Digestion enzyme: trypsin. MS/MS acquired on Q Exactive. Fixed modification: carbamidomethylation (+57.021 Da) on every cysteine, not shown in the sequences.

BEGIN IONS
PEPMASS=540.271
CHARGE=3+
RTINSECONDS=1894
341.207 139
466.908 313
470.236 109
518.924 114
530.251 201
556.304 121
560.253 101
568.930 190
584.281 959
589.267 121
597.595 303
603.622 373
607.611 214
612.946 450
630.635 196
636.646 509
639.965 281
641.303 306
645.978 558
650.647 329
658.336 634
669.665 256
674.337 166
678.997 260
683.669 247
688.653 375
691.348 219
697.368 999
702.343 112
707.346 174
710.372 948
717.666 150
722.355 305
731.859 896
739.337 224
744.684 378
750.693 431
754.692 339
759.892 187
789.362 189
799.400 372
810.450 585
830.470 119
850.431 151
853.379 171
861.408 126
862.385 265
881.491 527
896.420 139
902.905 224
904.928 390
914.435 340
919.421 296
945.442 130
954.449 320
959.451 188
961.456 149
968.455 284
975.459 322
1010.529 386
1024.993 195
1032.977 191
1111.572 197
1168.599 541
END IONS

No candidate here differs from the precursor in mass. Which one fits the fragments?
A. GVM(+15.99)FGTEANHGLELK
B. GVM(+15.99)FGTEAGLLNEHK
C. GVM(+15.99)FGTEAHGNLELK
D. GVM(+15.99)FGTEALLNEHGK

Option: D; peptide: GVM(+15.99)FGTEALLNEHGK.

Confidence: confident, 99%
Identified fragments: {"y4": 470.236, "y5": 584.281, "y12++": 658.336, "y6": 697.368, "y13++": 731.859, "y7": 810.450, "y8": 881.491, "y9": 1010.529, "y10": 1111.572, "y11": 1168.599}